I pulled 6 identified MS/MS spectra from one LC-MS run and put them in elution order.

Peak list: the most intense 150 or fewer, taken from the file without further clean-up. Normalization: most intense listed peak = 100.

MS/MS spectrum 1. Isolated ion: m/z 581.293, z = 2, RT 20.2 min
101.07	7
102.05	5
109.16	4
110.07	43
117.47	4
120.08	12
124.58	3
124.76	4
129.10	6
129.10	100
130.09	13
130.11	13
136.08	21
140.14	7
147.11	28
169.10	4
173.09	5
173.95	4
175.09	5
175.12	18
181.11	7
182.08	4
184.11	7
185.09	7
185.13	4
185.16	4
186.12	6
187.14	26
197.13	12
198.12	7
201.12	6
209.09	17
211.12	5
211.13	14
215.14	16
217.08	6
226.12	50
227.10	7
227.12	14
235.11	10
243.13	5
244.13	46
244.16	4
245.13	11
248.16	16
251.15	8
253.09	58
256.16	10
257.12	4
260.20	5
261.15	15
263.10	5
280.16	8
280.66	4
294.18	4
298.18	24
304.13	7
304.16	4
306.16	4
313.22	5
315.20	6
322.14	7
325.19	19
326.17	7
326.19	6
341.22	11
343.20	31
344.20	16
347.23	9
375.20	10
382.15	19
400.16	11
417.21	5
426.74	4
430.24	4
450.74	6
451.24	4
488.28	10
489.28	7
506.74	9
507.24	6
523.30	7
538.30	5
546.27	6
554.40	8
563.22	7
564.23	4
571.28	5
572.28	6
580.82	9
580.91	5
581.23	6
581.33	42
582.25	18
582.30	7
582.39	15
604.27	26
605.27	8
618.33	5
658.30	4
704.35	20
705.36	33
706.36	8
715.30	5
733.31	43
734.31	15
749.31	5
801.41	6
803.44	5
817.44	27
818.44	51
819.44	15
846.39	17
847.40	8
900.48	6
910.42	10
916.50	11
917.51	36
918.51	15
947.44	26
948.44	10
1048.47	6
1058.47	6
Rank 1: LTTIEGENER - 99%
Chemical formula: C47H80N14O20
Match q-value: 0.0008
Ion assignments:
mz,ion
102.05,E immonium
175.12,y1
187.14,a2
197.13,b2-H2O
215.14,b2
298.18,b3-H2O
304.16,y2
572.28,p-H2O++
604.27,y5
605.27,y5 isotope
715.30,y6-H2O
733.31,y6
734.31,y6 isotope
846.39,y7
847.40,y7 isotope
947.44,y8
948.44,y8 isotope
1048.47,y9
Likely also present: DKVISELNNK (2+), giving y1 147.11, b2 244.13, y2 261.15, b3 343.20, y3 375.20, y4 488.28, y6 704.35, y7 817.44, y8 916.50

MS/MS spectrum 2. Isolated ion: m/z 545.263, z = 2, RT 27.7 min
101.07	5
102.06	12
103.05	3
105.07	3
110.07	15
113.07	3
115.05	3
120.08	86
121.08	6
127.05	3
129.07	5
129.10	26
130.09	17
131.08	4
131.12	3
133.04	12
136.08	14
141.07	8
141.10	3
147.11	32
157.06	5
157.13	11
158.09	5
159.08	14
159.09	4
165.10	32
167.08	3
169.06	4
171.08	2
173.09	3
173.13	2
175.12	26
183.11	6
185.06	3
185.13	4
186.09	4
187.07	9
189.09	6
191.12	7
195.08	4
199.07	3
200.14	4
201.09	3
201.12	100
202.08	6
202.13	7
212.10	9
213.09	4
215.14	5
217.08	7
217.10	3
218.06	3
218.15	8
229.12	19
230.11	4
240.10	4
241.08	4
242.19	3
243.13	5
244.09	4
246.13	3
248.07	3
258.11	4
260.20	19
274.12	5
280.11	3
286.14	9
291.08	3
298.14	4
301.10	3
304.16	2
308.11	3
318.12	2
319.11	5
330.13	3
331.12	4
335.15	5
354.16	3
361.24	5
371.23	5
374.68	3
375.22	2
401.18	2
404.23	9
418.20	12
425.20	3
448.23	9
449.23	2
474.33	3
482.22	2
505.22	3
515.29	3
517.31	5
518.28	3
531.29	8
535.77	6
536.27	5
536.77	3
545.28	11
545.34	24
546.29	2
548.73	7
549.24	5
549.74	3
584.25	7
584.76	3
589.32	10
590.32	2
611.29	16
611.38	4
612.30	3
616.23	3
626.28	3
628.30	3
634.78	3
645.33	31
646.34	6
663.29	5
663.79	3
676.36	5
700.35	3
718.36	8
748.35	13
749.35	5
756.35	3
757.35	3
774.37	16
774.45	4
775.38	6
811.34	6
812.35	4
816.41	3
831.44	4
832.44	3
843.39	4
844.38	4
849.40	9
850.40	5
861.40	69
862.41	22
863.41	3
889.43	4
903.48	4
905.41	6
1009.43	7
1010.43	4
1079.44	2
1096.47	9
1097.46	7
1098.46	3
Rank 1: DLSENLNER - 99%
Chemical formula: C43H72N14O19
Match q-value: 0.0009
Ion assignments:
mz,ion
102.06,E immonium
158.09,y1-NH3
175.12,y1
201.12,a2
202.13,a2 isotope
229.12,b2
298.14,b3-H2O
304.16,y2
331.12,int(SEN)
401.18,y3-NH3
418.20,y3
531.29,y4
628.30,y5-NH3
645.33,y5
756.35,y6-H2O
757.35,y6-H2O isotope
774.37,y6
775.38,y6 isotope
843.39,y7-H2O
844.38,y7-NH3
861.40,y7
862.41,y7 isotope
863.41,y7 2nd isotope

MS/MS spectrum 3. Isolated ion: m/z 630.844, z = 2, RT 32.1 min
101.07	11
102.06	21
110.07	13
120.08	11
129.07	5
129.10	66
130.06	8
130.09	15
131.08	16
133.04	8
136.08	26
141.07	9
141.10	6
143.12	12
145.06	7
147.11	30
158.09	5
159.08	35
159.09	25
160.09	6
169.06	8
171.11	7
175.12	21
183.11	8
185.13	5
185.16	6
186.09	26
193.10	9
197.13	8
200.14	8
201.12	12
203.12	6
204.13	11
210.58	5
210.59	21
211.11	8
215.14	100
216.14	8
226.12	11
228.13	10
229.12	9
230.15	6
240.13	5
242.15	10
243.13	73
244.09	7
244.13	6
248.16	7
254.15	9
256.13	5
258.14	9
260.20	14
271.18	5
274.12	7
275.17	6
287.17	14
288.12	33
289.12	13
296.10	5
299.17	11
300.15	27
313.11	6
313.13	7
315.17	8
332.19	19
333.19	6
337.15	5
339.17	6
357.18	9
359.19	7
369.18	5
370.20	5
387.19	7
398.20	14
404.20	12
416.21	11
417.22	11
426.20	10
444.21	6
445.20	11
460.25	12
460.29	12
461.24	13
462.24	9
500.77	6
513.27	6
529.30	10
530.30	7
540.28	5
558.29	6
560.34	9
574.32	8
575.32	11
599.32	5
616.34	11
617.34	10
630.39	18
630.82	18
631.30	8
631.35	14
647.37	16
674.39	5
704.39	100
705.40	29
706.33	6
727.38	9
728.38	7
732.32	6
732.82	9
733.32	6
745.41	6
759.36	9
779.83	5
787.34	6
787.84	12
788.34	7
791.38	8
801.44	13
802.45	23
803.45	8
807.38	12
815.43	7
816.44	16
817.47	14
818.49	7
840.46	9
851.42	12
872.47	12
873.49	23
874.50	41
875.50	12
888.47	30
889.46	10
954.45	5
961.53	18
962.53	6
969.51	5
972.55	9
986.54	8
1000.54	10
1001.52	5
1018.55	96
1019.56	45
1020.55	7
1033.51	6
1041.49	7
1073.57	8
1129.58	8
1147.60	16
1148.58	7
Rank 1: LEGSGIGSSNVIK - 99%
Chemical formula: C53H93N15O20
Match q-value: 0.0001
Ion assignments:
mz,ion
102.06,E immonium
129.10,y1-H2O
130.09,y1-NH3
147.11,y1
215.14,a2
216.14,a2 isotope
228.13,int(GIG)
240.13,int(SGI-H2O)
243.13,b2
258.14,int(SGI)
260.20,y2
300.15,b3
315.17,int(GSGI)
359.19,a4
369.18,b4-H2O
387.19,b4
416.21,a5
426.20,b5-H2O
444.21,b5
500.77,y11-H2O++
560.34,y5
647.37,y6
704.39,y7
705.40,y7 isotope
817.47,y8
874.50,y9
875.50,y9 isotope
961.53,y10
962.53,y10 isotope
1000.54,y11-H2O
1001.52,y11-NH3
1018.55,y11
1019.56,y11 isotope
1129.58,y12-H2O
1147.60,y12

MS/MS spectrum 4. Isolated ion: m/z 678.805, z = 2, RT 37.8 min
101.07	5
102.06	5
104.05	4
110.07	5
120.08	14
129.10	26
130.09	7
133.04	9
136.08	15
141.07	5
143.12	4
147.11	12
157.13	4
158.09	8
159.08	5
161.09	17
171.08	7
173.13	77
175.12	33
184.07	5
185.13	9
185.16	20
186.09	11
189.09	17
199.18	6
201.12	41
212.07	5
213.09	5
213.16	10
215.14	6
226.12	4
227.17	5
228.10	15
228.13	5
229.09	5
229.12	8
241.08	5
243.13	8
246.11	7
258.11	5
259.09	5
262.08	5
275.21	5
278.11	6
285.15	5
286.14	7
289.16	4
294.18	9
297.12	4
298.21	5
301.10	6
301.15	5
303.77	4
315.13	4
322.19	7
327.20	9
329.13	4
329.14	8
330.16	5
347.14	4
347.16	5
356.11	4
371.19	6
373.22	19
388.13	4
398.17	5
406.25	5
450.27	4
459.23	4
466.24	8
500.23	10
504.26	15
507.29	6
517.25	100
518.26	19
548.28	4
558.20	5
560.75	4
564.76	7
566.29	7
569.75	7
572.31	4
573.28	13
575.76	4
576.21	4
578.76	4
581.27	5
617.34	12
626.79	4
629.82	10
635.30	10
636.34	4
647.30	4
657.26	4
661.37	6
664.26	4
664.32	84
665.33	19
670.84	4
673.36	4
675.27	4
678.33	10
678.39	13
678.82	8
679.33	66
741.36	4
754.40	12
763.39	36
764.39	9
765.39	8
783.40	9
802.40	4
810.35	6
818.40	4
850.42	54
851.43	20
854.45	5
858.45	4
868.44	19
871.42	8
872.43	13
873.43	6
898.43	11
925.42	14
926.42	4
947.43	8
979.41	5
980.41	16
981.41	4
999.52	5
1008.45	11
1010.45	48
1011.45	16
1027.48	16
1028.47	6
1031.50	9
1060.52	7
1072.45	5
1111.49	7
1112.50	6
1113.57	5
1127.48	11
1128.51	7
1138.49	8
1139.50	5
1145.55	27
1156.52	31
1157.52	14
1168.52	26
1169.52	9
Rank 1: NAVM[+15.9949]C[+57.0215]AIDAGYR - 90%
Chemical formula: C55H89N17O19S2
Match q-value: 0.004
Ion assignments:
mz,ion
104.05,M immonium
133.04,C(cam) immonium
136.08,Y immonium
158.09,a2
175.12,y1
186.09,b2
285.15,b3
466.24,y4
581.27,y5
925.42,y8
926.42,y8 isotope
1008.45,y9-CH4SO
1072.45,y9

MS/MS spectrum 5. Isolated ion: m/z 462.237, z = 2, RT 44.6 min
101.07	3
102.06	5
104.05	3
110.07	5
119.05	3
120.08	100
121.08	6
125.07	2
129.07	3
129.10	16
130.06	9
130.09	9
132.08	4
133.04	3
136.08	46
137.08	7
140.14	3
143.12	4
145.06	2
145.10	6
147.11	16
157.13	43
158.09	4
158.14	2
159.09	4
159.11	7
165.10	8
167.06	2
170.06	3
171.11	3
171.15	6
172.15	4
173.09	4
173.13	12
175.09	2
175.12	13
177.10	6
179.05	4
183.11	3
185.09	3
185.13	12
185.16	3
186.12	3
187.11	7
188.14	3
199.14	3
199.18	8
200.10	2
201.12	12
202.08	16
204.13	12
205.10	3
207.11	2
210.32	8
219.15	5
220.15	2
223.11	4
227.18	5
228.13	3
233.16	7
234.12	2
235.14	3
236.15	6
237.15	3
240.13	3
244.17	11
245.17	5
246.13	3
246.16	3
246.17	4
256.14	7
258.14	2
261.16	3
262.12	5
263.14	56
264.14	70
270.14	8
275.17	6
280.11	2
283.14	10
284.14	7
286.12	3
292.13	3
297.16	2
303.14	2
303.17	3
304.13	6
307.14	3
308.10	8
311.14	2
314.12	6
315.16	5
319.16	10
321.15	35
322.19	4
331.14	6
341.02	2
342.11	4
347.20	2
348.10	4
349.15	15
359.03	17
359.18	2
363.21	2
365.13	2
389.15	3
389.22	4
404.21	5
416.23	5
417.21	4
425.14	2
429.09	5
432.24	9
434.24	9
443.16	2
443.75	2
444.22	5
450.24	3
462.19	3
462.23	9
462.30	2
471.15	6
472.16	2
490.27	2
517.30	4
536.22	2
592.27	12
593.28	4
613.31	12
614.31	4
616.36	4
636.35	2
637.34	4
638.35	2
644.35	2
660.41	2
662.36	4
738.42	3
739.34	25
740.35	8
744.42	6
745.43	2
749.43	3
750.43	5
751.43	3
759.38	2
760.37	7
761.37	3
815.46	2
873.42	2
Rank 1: AIFC[+57.0215]LDGK - 99%
Chemical formula: C41H66N10O12S
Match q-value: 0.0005
Ion assignments:
mz,ion
120.08,F immonium
121.08,F immonium isotope
129.10,y1-H2O
130.09,y1-NH3
133.04,C(cam) immonium
147.11,y1
157.13,a2
158.14,a2 isotope
185.13,b2
186.12,y2-H2O
187.11,y2-NH3
204.13,y2
319.16,y3
389.15,int(C[+57.0215]LD)
432.24,y4
536.22,int(FC[+57.0215]LD)
592.27,y5
593.28,y5 isotope
739.34,y6
740.35,y6 isotope

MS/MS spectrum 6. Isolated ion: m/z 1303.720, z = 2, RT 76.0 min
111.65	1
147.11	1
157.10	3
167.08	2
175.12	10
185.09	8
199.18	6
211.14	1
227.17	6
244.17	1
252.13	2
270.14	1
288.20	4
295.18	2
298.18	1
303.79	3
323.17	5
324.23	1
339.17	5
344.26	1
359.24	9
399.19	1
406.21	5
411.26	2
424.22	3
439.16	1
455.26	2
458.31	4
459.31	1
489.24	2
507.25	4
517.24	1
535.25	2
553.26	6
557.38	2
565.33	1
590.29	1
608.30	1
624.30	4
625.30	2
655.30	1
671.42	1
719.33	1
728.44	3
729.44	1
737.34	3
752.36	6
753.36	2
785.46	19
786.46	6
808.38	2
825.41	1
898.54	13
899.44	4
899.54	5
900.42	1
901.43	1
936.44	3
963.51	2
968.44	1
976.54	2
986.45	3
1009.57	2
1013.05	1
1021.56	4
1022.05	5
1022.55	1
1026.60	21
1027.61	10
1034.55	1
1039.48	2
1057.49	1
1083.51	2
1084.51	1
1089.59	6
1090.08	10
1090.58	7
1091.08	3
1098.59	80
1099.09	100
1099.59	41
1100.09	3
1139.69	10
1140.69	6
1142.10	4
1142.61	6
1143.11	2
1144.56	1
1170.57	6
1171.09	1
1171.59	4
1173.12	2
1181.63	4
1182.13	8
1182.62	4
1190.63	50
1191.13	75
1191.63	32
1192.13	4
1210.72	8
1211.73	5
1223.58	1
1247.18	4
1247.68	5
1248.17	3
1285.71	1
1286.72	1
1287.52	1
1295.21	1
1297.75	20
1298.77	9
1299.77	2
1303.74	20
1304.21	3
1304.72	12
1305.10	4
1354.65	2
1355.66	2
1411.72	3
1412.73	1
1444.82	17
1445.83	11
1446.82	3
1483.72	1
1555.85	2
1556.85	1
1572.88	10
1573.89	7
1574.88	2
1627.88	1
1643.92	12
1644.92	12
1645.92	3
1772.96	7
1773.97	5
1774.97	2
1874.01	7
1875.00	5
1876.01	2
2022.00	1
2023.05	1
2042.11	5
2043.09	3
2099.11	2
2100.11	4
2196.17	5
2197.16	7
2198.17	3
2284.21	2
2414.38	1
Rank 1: LLPSPGPATEAQFSAIQLGGNVVALR - 99%
Chemical formula: C117H192N32O35
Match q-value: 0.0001
Ion assignments:
mz,ion
157.10,int(PS-CO)
167.08,int(PS-H2O)
175.12,y1
185.09,int(PS)
199.18,a2
211.14,int(LP)
227.17,b2
252.13,int(PGP)
270.14,int(PAT)
288.20,y2
298.18,int(LPS)
323.17,int(PGPA)
324.23,b3
339.17,int(PSPG)
359.24,y3
399.19,int(PATE)
411.26,b4
424.22,int(PGPAT)
458.31,y4
459.31,y4 isotope
507.25,int(PSPGPA)
553.26,int(PGPATE)
557.38,y5
565.33,b6
671.42,y6
728.44,y7
729.44,y7 isotope
785.46,y8
786.46,y8 isotope
898.54,y9
899.54,y9 isotope
963.51,b10
1009.57,y10-NH3
1013.05,y20-NH3++
1021.56,y20++
1022.05,y20++ isotope
1022.55,y20++ 2nd isotope
1026.60,y10
1027.61,y10 isotope
1034.55,b11
1089.59,y22-H2O++
1090.08,y22-NH3++
1090.58,y22-NH3++ isotope
1091.08,y22-NH3++ 2nd isotope
1098.59,y22++
1099.09,y22++ isotope
1099.59,y22++ 2nd isotope
1100.09,y22++ 3rd isotope
1139.69,y11
1140.69,y11 isotope
1142.10,y23++
1142.61,y23++ isotope
1143.11,y23++ 2nd isotope
1181.63,y24-H2O++
1182.13,y24-NH3++
1182.62,y24-NH3++ isotope
1190.63,y24++
1191.13,y24++ isotope
1191.63,y24++ 2nd isotope
1192.13,y24++ 3rd isotope
1210.72,y12
1211.73,y12 isotope
1247.18,y25++
1247.68,y25++ isotope
1295.21,p-NH3++
1297.75,y13
1298.77,y13 isotope
1299.77,y13 2nd isotope
1444.82,y14
1445.83,y14 isotope
1446.82,y14 2nd isotope
1555.85,y15-NH3
1556.85,y15-NH3 isotope
1572.88,y15
1573.89,y15 isotope
1574.88,y15 2nd isotope
1643.92,y16
1644.92,y16 isotope
1645.92,y16 2nd isotope
1772.96,y17
1773.97,y17 isotope
1774.97,y17 2nd isotope
1874.01,y18
1875.00,y18 isotope
1876.01,y18 2nd isotope
2042.11,y20
2099.11,y21
2100.11,y21 isotope
2196.17,y22
2197.16,y22 isotope
2198.17,y22 2nd isotope

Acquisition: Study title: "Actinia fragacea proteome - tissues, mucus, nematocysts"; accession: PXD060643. Organism of origin: Actinia fragacea. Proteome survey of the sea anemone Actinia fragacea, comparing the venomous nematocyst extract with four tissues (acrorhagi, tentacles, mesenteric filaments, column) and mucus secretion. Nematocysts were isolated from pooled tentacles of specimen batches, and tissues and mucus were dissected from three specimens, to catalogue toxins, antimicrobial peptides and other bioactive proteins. The sample: material: nematocysts; extract: SDT buffer protein extract, trypsin digest. Proteolysis was carried out with trypsin. MS/MS acquired on Q Exactive HF.